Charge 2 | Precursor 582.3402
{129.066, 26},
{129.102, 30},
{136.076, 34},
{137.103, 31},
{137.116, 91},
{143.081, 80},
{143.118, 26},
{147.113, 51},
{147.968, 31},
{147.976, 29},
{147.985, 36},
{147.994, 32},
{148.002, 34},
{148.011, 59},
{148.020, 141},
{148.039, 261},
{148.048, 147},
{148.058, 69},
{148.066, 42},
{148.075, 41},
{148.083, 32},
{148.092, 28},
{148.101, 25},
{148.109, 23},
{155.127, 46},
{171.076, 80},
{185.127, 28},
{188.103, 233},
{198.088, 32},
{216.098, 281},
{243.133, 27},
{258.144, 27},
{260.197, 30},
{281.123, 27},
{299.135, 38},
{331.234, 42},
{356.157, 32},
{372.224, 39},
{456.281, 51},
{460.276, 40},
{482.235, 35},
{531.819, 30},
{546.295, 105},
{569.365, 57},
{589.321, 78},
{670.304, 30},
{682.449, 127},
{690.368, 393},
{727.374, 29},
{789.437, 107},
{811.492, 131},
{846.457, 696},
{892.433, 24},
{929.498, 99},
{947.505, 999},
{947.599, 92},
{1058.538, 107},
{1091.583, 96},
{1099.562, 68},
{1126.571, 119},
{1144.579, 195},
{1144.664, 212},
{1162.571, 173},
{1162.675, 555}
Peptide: TDK(+8)ELIATVR(+10)
Match probability: 90%
Mods: a heavy SILAC label on K3 and a heavy SILAC label on R10 | Formula: C37[13C]12H88N8[15N]6O17 | Calculated mass: 1162.6677 Da | Mass error: -1.6 ppm | Share of listed intensity explained: 8% | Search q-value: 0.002 | From protein: Flotillin-2 (FLOT2, Q14254) | Location: 278-287 | Taxon: Homo sapiens | Neutral mass: 1162.666 Da
Matched peaks:
| m/z | ion |
|---|---|
| 811.492 | y7 |
| 682.449 | y6 |
| 947.599 | y8 |
| 569.365 | y5 |
| 456.281 | y4 |
| 482.235 | b4 |
| 531.819 | y9++ |
| 185.127 | y1 |

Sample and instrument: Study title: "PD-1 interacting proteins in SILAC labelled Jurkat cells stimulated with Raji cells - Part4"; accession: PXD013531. organism=Homo sapiens. Recorded for this sample: strain: Jurkat T cells with heavy-labelled Raji B cells; material: PD-1-OST affinity-purified complexes from cell lysate; extract: Strep-Tactin affinity purification. The protease here was trypsin. The mass spectrometer was Orbitrap Fusion Lumos. Where isotope peaks gave a fragment's charge, it was converted to its singly charged m/z.